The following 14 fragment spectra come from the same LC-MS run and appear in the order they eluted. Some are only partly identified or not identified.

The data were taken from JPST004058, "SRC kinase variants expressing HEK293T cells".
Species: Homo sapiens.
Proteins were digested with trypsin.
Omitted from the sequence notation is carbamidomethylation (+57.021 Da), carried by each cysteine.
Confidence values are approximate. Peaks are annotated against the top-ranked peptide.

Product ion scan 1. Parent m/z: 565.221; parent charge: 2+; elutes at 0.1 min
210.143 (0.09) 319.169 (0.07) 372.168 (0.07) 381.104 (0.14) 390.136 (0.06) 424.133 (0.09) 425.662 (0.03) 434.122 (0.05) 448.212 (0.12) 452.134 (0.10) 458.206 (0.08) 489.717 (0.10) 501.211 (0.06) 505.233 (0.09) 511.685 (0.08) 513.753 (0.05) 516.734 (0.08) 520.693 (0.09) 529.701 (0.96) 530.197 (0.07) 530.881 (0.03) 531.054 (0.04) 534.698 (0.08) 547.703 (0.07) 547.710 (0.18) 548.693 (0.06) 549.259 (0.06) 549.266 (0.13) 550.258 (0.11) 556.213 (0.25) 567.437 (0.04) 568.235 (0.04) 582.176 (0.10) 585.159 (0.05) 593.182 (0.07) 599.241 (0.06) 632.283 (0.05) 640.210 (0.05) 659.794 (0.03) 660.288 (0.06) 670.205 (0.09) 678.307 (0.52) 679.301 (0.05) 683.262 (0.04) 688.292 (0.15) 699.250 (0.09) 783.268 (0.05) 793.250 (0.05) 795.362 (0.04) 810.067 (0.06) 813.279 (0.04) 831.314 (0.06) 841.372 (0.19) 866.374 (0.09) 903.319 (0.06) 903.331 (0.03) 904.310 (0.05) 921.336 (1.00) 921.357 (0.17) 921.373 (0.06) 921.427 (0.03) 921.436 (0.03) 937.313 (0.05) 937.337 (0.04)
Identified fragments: 319.169 [y3]; 424.133 [a3]; 434.122 [b3-H2O]; 448.212 [y4]; 452.134 [b3]; 520.693 [y8-H2O++]; 529.701 [y8++]; 549.259 [y5]; 556.213 [prec-H2O++]; 660.288 [y6-H2O]; 678.307 [y6]; 793.250 [b6-H2O]; 903.319 [y7-H2O]; 904.310 [y7-NH3]; 921.336 [y7]; 937.313 [b8-H2O]
Possible sequences:
#1 AHY(+79.97)ETEGSR (confident)

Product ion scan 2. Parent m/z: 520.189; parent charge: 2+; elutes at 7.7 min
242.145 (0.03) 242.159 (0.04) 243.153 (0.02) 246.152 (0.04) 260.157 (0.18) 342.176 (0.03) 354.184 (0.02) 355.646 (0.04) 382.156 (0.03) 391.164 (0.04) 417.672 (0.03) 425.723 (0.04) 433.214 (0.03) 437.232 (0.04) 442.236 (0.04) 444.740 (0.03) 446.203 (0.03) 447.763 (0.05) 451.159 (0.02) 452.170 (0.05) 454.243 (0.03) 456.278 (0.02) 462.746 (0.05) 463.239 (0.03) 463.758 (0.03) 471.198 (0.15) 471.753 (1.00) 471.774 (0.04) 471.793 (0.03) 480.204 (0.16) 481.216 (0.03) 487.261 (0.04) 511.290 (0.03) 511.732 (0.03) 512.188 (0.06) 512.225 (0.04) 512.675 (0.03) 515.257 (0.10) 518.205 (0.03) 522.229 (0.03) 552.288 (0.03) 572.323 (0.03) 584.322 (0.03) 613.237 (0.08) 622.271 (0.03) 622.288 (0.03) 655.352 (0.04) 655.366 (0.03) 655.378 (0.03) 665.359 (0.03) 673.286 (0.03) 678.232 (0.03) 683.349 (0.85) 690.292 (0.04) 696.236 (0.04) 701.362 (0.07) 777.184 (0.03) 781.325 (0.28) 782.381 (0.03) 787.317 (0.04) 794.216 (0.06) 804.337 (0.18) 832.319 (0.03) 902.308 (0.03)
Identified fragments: 246.152 [y2]; 452.170 [b4-H3PO4]; 471.198 [prec-H3PO4++]; 690.292 [y6-H3PO4]; 696.236 [b6-H3PO4]; 777.184 [b6-NH3]; 794.216 [b6]; 804.337 [y7-H3PO4]; 902.308 [y7]
Possible sequences:
#1 HNS(+79.97)MEDAR (fairly confident)

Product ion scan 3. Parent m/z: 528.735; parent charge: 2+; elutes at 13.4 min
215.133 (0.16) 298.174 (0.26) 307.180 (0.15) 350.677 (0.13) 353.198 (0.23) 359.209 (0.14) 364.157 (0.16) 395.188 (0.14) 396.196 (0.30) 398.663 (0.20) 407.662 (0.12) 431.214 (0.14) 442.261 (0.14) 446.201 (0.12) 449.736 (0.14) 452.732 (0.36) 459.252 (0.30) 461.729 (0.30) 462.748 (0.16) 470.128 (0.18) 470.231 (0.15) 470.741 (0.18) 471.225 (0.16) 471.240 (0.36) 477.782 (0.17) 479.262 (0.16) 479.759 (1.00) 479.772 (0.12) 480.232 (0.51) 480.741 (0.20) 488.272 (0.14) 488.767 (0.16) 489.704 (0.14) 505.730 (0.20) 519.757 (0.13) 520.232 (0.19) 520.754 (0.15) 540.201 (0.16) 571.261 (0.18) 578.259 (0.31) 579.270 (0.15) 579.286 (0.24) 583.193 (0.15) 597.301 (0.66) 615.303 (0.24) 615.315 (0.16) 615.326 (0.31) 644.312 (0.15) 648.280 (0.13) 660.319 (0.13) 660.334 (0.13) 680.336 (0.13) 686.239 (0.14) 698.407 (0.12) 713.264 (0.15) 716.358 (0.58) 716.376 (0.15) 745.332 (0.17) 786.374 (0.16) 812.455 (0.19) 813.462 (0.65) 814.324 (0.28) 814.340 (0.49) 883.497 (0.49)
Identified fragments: 398.663 [y8-H2O++]; 459.252 [y5]; 615.315 [y7-H3PO4]; 716.358 [y8-H3PO4]; 814.340 [y8]
Possible sequences:
#1 ELTS(+79.97)SGGPTK (tentative)
#2 ELTSS(+79.97)GGPTK (tentative)
#3 ELT(+79.97)SSGGPTK (doubtful)
Positional isomers that this scan does not fully resolve.

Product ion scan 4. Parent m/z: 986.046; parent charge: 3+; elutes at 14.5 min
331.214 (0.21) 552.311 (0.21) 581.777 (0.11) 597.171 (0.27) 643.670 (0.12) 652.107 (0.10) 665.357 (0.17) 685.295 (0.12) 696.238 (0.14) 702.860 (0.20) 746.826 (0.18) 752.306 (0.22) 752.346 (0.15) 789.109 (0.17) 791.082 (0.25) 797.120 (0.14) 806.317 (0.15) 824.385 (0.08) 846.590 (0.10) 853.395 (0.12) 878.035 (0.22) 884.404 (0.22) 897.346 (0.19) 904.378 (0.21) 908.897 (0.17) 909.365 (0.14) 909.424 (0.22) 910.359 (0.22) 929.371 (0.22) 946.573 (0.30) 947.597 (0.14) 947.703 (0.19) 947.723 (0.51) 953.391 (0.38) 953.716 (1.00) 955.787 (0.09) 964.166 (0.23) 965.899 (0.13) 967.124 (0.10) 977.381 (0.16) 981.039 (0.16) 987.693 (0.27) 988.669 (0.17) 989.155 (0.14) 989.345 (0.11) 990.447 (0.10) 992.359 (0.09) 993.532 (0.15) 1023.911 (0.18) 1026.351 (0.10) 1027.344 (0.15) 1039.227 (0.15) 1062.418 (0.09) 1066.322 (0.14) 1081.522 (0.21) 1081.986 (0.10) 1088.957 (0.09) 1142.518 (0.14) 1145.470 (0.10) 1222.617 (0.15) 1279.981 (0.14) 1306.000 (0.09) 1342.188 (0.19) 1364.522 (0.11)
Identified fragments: 331.214 [y2]; 552.311 [y11++]; 702.860 [y14++]; 953.391 [prec-H3PO4+++]; 965.899 [y18++]; 1026.351 [b9]; 1364.522 [y25++]
Possible sequences:
#1 NNT(+79.97)AAETEDDES(+79.97)DGEDRGGGTSGSLRR (tentative)
#2 NNTAAET(+79.97)EDDES(+79.97)DGEDRGGGTSGSLRR (doubtful)
Positional isomers that this scan does not fully resolve.

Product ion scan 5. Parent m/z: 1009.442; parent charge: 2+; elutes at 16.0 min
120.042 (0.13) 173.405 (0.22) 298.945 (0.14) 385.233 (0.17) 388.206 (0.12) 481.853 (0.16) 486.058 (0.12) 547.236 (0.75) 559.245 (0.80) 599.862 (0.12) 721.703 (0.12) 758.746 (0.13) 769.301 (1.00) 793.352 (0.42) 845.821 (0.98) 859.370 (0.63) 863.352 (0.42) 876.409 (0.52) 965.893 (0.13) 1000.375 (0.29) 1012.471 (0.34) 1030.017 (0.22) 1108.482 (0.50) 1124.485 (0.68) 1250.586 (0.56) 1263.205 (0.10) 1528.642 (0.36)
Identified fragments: 769.301 [y6]; 793.352 [b8]; 876.409 [b9-H2O]; 1124.485 [y9]; 1528.642 [y13]
Possible sequences:
#1 LTSTSTSDTQNINNS(+79.97)AQR (tentative)

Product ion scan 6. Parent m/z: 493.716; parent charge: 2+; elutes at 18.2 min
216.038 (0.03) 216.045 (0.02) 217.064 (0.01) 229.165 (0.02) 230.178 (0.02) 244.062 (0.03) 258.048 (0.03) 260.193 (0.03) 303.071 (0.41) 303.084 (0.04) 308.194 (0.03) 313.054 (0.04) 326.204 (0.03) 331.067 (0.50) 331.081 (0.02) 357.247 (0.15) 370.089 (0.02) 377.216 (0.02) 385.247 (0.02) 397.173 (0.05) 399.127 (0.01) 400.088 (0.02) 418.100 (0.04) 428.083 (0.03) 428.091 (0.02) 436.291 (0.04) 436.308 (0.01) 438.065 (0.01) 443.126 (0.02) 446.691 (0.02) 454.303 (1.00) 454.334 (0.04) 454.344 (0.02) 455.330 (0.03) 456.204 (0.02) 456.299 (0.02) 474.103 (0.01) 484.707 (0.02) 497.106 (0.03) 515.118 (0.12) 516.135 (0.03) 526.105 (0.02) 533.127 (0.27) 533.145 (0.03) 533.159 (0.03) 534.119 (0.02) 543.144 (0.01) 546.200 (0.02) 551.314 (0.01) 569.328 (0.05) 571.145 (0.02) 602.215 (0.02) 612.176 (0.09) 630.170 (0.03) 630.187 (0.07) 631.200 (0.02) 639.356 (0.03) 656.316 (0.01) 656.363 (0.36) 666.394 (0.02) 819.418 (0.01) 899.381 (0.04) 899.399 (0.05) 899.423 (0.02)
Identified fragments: 260.193 [y2]; 303.071 [a2]; 313.054 [b2-H2O]; 331.067 [b2]; 357.247 [y3]; 397.173 [int. SDPP]; 400.088 [b3-H2O]; 418.100 [b3]; 436.291 [y4-H2O]; 454.303 [y4]; 484.707 [prec-H2O++]; 515.118 [b4-H2O]; 533.127 [b4]; 543.144 [int. Y(+79.97)SDP]; 551.314 [y5-H2O]; 569.328 [y5]; 612.176 [b5-H2O]; 630.187 [b5]; 656.363 [y6]; 899.399 [y7]
Possible sequences:
#1 SY(+79.97)SDPPLK (confident)

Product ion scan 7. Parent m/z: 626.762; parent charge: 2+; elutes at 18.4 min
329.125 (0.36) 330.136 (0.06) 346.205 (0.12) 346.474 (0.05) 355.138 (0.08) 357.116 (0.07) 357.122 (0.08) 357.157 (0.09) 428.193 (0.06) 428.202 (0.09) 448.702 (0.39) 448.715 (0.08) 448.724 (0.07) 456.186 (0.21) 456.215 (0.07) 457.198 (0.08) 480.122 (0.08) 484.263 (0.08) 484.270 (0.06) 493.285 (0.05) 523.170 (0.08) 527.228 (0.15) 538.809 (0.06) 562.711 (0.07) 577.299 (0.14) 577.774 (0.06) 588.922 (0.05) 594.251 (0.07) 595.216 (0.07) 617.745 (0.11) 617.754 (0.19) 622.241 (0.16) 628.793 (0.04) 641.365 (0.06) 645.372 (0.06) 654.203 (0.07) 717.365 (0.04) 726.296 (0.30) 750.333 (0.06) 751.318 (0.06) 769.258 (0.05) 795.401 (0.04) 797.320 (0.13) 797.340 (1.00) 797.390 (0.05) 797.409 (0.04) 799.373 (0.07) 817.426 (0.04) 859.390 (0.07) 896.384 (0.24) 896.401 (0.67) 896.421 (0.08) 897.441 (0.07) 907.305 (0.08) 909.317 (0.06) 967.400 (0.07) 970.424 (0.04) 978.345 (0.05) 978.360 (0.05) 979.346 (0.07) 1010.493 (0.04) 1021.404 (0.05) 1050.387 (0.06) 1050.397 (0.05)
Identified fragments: 329.125 [a2]; 346.205 [y4]; 355.138 [y6-NH3++]; 357.122 [b2]; 428.193 [a3]; 448.702 [y8++]; 456.186 [b3]; 523.170 [int. AY(+79.97)HA]; 527.228 [b4]; 577.774 [prec-H3PO4++]; 617.754 [prec-H2O++]; 726.296 [y6]; 797.340 [y7]; 896.401 [y8]; 907.305 [b6]; 978.345 [b7]
Possible sequences:
#1 Y(+79.97)IVAY(+79.97)HAAGK (confident)

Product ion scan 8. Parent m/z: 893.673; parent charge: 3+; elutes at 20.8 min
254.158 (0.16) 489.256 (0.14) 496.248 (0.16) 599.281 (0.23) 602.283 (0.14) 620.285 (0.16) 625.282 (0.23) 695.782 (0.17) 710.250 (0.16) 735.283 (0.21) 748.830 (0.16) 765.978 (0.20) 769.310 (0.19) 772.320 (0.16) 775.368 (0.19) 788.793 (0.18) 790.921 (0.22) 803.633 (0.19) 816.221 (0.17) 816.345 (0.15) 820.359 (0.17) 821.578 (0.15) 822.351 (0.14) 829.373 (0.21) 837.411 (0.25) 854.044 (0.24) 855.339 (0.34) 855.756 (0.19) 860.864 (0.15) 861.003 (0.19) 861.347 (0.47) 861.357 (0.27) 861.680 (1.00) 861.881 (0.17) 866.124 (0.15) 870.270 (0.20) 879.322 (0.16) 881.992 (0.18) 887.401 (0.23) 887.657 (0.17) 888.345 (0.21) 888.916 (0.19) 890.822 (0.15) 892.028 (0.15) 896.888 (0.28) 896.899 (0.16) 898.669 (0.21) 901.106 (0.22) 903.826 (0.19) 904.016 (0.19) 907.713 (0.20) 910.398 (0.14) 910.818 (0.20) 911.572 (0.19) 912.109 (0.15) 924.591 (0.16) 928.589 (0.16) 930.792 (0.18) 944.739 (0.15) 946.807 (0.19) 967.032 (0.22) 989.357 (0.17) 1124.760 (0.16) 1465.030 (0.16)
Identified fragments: nothing assigned
Possible sequences: no peptide assigned

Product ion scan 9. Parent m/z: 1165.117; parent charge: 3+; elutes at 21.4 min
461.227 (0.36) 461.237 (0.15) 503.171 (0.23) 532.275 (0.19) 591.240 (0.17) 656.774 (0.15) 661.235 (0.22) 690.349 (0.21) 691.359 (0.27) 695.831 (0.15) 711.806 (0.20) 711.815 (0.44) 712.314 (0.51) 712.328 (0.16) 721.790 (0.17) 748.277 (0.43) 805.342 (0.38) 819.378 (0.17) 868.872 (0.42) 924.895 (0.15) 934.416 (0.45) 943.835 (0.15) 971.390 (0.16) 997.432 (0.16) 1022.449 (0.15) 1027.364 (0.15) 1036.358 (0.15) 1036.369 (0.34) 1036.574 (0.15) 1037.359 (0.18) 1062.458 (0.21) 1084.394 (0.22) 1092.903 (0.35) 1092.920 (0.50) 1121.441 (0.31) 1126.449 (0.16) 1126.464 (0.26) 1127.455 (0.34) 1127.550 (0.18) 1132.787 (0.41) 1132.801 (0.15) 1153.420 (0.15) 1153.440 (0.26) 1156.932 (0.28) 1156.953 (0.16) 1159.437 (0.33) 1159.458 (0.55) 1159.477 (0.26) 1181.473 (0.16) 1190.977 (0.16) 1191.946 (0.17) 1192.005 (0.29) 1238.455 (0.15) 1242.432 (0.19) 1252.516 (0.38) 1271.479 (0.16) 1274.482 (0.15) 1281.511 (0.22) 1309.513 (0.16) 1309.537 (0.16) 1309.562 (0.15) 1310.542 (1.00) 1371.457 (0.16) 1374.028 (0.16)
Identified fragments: 461.237 [y4]; 503.171 [b6]; 532.275 [y5]; 591.240 [y11++]; 661.235 [b8]; 690.349 [y7]; 711.815 [y14++]; 712.314 [y14++ M+1]; 748.277 [b9]; 819.378 [y8]; 868.872 [y17++]; 924.895 [y18-NH3++]; 934.416 [y9]; 997.432 [y19++]; 1126.464 [y21++]; 1159.437 [prec-NH3+++]; 1181.473 [y11]; 1190.977 [y22++]; 1242.432 [b13]; 1252.516 [y12]; 1281.511 [y24-NH3++]; 1309.537 [y13]; 1371.457 [b14]
Possible sequences:
#1 EGGGDSSASS(+79.97)PTEEEQEQGEIGACSDEGTAQEGK (leaning)
#2 EGGGDSSASSPT(+79.97)EEEQEQGEIGACSDEGTAQEGK (doubtful)
#3 EGGGDSSAS(+79.97)SPTEEEQEQGEIGACSDEGTAQEGK (doubtful)
Positional isomers that this scan does not fully resolve.

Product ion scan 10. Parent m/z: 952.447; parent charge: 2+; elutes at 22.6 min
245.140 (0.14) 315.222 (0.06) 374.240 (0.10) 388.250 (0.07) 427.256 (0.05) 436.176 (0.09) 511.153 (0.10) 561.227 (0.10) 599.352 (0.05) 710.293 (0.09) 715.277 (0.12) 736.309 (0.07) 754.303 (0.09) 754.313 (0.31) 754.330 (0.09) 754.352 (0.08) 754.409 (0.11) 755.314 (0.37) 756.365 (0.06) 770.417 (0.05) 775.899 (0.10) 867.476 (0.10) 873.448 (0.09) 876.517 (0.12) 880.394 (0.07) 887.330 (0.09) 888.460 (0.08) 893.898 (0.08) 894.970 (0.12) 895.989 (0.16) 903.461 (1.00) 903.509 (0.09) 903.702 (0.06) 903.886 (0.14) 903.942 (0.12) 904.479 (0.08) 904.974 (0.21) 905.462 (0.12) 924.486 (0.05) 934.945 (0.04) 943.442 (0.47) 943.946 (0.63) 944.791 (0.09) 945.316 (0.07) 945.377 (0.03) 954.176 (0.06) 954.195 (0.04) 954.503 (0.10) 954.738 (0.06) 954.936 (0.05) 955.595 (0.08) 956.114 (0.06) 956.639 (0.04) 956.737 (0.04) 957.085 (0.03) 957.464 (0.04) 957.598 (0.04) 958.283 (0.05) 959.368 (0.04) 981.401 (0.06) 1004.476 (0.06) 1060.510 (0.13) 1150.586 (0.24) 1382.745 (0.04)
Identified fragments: 599.352 [y5]; 736.309 [b6-H2O]; 754.313 [b6]; 770.417 [y7]; 867.476 [y8]; 903.461 [prec-H3PO4++]; 924.486 [y9]; 943.442 [prec-H2O++]; 943.946 [prec-NH3++]; 1150.586 [y11]
Possible sequences:
#1 RSS(+79.97)ITEPEGPNGPNIQK (doubtful)
#2 RS(+79.97)SITEPEGPNGPNIQK (doubtful)
#3 RSSIT(+79.97)EPEGPNGPNIQK (doubtful)
Positional isomers that this scan does not fully resolve.

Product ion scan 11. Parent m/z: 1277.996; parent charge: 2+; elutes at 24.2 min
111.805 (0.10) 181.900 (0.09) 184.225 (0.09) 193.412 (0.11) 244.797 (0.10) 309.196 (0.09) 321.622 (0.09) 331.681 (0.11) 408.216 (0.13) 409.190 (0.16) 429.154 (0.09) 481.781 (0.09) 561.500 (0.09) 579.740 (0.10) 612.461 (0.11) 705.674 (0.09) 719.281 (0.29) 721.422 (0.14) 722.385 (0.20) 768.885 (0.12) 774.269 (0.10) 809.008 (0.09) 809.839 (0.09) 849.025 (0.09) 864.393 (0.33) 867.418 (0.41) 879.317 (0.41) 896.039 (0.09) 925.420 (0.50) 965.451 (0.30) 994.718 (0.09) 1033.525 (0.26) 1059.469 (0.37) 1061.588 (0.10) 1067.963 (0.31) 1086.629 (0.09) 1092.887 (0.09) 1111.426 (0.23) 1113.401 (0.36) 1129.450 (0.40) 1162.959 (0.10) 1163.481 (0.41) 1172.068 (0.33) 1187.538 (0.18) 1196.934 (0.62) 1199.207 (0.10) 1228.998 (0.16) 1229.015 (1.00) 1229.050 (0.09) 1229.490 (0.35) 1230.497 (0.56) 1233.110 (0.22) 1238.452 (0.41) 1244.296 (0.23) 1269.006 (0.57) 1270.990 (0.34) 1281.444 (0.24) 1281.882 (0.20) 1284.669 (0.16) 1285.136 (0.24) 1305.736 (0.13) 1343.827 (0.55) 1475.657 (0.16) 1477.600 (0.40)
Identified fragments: 719.281 [b8]; 879.317 [b9]; 1229.015 [prec-H3PO4++]; 1238.452 [b13]; 1269.006 [prec-H2O++]
Possible sequences:
#1 GGSCSQAACSNSAQGSDES(+79.97)LITCK (doubtful)
#2 GGSCSQAACSNSAQGS(+79.97)DESLITCK (doubtful)
#3 GGSCSQAACSNSAQGSDESLIT(+79.97)CK (doubtful)
Positional isomers that this scan does not fully resolve.

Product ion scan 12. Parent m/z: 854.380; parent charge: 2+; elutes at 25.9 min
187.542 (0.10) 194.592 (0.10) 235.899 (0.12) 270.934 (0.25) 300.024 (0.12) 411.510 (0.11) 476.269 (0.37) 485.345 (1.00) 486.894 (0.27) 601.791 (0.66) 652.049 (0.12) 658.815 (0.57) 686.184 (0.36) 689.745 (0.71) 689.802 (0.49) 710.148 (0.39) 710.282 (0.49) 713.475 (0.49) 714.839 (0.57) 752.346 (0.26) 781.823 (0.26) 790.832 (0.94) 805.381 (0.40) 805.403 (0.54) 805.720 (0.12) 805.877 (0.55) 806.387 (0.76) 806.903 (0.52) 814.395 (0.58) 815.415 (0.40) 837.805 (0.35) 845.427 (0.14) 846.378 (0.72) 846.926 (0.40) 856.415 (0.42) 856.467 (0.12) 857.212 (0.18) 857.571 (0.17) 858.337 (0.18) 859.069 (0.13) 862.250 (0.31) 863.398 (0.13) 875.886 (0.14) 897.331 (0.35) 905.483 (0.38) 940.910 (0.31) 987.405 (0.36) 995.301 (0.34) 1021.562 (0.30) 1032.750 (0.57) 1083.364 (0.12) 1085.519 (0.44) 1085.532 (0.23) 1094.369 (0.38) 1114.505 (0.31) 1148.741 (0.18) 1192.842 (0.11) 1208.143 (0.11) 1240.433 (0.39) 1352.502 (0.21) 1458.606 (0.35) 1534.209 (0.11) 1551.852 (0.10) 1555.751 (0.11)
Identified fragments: 485.345 [y4]; 805.381 [prec-H3PO4++]; 805.877 [prec-H3PO4++ M+1]; 995.301 [b6]; 1085.532 [y8]; 1094.369 [b7]
Possible sequences:
#1 HLY(+79.97)EEY(+79.97)VEKPLK (fairly confident)

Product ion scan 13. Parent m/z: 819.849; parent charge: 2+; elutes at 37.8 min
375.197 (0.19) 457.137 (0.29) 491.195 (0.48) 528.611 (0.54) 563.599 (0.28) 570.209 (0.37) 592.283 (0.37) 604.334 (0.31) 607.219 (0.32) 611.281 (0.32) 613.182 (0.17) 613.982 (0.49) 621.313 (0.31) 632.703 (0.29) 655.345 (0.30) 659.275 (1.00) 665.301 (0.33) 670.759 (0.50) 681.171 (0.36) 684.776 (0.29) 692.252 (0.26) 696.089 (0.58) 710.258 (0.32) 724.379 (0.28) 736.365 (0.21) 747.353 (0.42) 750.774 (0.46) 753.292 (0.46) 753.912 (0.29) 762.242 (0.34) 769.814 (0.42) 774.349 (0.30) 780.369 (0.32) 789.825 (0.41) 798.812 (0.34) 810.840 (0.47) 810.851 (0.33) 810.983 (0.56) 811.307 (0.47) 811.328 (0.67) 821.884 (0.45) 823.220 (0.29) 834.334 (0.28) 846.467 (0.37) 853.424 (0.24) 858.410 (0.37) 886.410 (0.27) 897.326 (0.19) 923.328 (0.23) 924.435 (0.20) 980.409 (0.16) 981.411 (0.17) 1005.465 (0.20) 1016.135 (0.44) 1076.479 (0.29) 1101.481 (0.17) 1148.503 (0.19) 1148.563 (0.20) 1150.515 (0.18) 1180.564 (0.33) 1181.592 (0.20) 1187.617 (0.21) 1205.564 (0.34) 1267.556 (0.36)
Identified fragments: 491.195 [y3]; 659.275 [b5]; 753.292 [y5]; 810.840 [prec-H2O++]; 811.328 [prec-NH3++]; 858.410 [a7]; 886.410 [b7]; 980.409 [y7]; 981.411 [y7 M+1]; 1076.479 [y8-NH3]; 1148.503 [b9]; 1267.556 [y10]
Possible sequences:
#1 KY(+79.97)SSLNLFDTY(+79.97)K (fairly confident)

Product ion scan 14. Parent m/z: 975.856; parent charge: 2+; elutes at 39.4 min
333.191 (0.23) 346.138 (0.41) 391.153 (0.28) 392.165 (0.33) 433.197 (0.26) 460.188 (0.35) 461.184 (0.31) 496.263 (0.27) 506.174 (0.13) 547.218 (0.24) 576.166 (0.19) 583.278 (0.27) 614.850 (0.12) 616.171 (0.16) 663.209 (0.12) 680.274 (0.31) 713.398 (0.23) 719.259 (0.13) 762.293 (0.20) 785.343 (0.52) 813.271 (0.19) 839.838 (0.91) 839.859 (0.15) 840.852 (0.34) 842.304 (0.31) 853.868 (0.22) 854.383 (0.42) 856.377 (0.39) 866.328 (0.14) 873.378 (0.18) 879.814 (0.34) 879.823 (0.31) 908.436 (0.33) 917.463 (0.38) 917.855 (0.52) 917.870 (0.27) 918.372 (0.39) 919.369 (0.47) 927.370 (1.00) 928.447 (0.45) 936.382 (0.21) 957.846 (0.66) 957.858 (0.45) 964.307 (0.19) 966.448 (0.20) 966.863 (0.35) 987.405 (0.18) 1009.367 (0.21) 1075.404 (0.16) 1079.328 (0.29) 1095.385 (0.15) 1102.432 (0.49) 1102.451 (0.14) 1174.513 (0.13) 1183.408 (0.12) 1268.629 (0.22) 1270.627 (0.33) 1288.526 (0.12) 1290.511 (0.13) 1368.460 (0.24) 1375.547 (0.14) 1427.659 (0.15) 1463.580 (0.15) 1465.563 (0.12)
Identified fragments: 333.191 [y2]; 496.263 [y3]; 576.166 [b5]; 583.278 [y4]; 663.209 [b6]; 785.343 [y6]; 839.838 [y14-H3PO4++]; 854.383 [y7-H2O]; 866.328 [b8-H3PO4]; 879.823 [y14-H2O++]; 964.307 [b8]; 966.863 [prec-H2O++]; 987.405 [y8]; 1079.328 [b9]; 1102.432 [y9]; 1288.526 [y10]; 1375.547 [y11]
Possible sequences:
#1 SSSFS(+79.97)SWDDSSDSYWK (tentative)
#2 SSS(+79.97)FSSWDDSSDSYWK (tentative)
Positional isomers that this scan does not fully resolve.